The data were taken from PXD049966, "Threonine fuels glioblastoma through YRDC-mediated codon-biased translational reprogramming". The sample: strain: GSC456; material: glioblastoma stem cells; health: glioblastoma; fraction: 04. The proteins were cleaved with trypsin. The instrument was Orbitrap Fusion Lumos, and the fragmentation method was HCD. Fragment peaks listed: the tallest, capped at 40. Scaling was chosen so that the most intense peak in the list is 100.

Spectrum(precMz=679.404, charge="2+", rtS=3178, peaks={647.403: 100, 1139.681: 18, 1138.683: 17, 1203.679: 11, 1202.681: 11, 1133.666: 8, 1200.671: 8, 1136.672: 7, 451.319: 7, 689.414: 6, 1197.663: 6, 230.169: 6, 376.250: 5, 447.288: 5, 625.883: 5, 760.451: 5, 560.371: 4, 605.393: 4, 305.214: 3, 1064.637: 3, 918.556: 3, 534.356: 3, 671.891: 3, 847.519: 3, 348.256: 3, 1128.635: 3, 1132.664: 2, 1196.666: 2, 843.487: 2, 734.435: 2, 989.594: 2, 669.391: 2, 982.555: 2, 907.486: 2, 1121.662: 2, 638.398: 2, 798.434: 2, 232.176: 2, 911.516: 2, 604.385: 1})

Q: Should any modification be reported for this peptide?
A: Yes, it carries a TMTpro tag on the N-terminus, oxidation on M6 and a TMTpro tag on K7.

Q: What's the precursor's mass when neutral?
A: 1356.793 Da; that is (m/z − 1.00728) times 2.

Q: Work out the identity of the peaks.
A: precursor-CH4SO++ (647.403), y1 (451.319), b4 (689.414), b1 (376.250), b2 (447.288), b5 (760.451), b3 (560.371), y3-CH4SO (605.393), tag ion (305.214), y6-CH4SO (918.556), y2-CH4SO (534.356), y5-CH4SO (847.519), a1 (348.256), b6-CH4SO (843.487), y4-CH4SO (734.435), y3 (669.391), y6 (982.555), b6 (907.486), y4 (798.434), y5 (911.516)

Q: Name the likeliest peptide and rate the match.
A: [TMTpro]-AALEAM[Oxidation]K[TMTpro], 99%